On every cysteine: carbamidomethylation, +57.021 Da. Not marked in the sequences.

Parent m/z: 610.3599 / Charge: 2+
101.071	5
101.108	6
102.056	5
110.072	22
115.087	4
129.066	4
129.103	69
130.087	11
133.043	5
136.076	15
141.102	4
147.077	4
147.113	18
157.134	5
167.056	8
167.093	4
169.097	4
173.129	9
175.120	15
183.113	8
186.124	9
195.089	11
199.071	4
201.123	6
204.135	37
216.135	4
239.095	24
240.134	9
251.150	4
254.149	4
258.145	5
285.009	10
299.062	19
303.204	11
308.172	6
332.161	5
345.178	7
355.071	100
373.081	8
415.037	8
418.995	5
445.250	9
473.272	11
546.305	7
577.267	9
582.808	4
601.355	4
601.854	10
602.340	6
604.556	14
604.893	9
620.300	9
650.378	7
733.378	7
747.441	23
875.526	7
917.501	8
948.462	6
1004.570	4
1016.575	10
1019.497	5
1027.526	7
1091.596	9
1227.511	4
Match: KSEKPYALVGK (99%)
Calculated mass: 1218.6972 Da
Mass error: +6.6 ppm
Backbone bonds with an ion: 9 of 10
Labelled peaks: y1 147.113, y2 204.135, y3 303.204, y6 650.378, y7 747.441, y8 875.526, y9 1004.570, y10 1091.596, y10^2+ 546.305, b2 216.135, b3 345.178, b4 473.272, b6 733.378, b8 917.501, b9 1016.575, y1-H2O 129.103, y1-NH3 130.087, y2-H2O 186.124, a1 101.108, precursor-H2O^2+ 601.355, precursor-NH3^2+ 601.854, int. PYA 332.161, immonium E 102.056, immonium Y 136.076

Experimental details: The protease here was trypsin. Which instrument and fragmentation? Q Exactive and HCD.